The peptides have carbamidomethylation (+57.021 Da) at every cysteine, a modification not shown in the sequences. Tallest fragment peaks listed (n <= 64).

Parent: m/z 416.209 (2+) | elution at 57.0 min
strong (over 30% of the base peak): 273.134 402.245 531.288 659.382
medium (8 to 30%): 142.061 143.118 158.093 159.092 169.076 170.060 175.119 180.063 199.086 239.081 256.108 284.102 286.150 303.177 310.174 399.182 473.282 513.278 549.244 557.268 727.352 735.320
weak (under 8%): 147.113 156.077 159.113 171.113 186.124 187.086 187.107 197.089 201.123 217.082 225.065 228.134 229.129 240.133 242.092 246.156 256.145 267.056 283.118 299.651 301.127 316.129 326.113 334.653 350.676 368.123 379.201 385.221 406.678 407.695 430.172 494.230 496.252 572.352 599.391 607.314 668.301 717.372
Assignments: 175.119 y1; 246.156 y2; 303.177 y3; 402.245 y4; 531.288 y5; 717.372 y6; 301.127 b2; 430.172 b3; 158.093 y1-NH3; 229.129 y2-NH3; 286.150 y3-NH3; 385.221 y4-NH3; 513.278 y5-H2O; 350.676 y6-NH3++; 283.118 b2-H2O; 284.102 b2-NH3; 273.134 a2; 407.695 prec-NH3++; 228.134 int VGA; 316.129 int WE; 159.092 immonium W
Plausible peptides: {"NWEVGAR": "very strong, 99%"}
Theoretical neutral mass: 830.4035 Da | Source protein: YdiY protein (ydiY, Q6MRC5) | Protein's organism: Bdellovibrio bacteriovorus | Order not shown by the fragments: none

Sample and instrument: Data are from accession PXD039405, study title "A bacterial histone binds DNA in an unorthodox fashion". Recorded for this sample: organism: Bdellovibrio bacteriovorus; material: cells; extract: whole cell extract; method: Q Exactive, HCD, 120 min gradient. Proteins were proteolysed with trypsin. The technique used to fragment the peptides was HCD.